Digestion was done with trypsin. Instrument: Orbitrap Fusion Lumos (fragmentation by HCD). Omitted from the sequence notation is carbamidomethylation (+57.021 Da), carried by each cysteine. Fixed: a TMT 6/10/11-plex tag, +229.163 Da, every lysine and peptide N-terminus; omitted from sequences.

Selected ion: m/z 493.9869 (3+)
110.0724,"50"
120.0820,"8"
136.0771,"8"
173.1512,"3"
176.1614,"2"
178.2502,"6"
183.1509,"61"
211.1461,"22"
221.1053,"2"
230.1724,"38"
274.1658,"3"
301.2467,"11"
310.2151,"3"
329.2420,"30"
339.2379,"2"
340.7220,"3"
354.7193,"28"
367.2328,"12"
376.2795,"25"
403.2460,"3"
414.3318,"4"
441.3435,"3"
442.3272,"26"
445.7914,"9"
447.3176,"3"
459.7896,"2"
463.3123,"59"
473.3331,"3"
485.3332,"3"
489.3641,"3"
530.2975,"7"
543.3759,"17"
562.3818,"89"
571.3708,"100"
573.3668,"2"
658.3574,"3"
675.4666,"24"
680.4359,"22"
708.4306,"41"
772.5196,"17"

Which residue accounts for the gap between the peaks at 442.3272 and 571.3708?
A gap of 129.0436 fits glutamate (E), residue mass 129.0426.

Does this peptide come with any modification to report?
No, none to report.

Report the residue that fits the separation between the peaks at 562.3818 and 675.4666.
The peaks are 113.0848 apart, matching leucine or isoleucine (L/I) with residue mass 113.0841.

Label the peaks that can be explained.
376.2795 → y1+ +K
463.3123 → y2+ +S
562.3818 → y3+ +V
675.4666 → y4+ +I
772.5196 → y5+ +P
329.2420 → b1+ +V
442.3272 → b2+ +I
571.3708 → b3+ +E
708.4306 → b4+ +H
354.7193 → b4++
403.2460 → b5++ +P
459.7896 → b6++ +I
301.2467 → a1+
414.3318 → a2+
543.3759 → a3+
680.4359 → a4+
183.1509 → int(PI-CO)
211.1461 → int(PI)
310.2151 → int(PIV)
110.0724 → imm. H
230.1724 → tag ion

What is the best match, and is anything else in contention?
VIEHPIVSK, probability 99%

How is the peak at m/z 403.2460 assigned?
m/z 403.2460, ion b5++, the first 5 residues (VIEHP), charge 2+.

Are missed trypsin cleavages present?
Zero.